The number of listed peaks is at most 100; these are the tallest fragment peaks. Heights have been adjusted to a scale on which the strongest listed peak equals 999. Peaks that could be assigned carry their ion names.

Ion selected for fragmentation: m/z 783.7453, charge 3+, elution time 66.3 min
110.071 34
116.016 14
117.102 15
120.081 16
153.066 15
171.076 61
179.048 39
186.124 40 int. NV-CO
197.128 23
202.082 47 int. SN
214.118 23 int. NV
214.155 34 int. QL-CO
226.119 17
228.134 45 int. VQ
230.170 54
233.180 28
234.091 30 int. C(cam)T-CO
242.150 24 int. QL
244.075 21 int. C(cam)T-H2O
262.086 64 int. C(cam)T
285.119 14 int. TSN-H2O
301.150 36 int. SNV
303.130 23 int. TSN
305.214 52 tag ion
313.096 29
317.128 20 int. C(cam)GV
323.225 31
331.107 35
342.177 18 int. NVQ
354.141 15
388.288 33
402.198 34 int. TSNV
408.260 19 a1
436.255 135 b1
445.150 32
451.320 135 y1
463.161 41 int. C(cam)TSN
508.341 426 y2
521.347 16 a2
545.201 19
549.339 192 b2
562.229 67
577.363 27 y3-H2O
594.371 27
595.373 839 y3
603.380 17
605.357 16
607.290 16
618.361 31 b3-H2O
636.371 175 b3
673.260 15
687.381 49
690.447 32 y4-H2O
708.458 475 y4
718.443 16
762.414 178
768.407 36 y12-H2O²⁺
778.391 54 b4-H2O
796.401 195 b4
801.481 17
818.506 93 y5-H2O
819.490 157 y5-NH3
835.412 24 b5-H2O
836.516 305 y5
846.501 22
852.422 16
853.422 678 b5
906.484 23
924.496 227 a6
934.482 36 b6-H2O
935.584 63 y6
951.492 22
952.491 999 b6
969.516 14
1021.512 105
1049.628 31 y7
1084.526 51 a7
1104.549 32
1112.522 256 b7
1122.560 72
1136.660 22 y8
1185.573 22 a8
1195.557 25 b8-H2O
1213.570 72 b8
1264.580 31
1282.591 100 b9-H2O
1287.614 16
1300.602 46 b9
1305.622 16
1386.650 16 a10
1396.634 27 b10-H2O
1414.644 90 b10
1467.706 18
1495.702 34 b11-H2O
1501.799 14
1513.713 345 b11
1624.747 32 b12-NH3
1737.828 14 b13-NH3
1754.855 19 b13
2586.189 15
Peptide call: (tmtpro)-MLSC(cam)GVC(cam)TSNVQLSGK(tmtpro)
How sure: almost certain, 99%
Mods: a TMTpro tag on the N-terminus, carbamidomethylation on C4, carbamidomethylation on C7 and a TMTpro tag on K16
Mass error: -0.3 ppm
Explained intensity: 84%
Cleavages seen: 15 of 15
Taxon: Rattus norvegicus
Stretches of unproven order: none

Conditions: The sample was obtained from Rattus norvegicus. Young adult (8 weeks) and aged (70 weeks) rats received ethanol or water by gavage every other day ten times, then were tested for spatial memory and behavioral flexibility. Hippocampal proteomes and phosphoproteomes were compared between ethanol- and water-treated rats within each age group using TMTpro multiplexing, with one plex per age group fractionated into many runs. Recorded for this sample: material: hippocampus; time: young adult (8 weeks old at start); tmt mix: ethanol gavage and water gavage rats; fraction: 14. Digestion of the proteins employed trypsin. Instrument used: Q Exactive HF.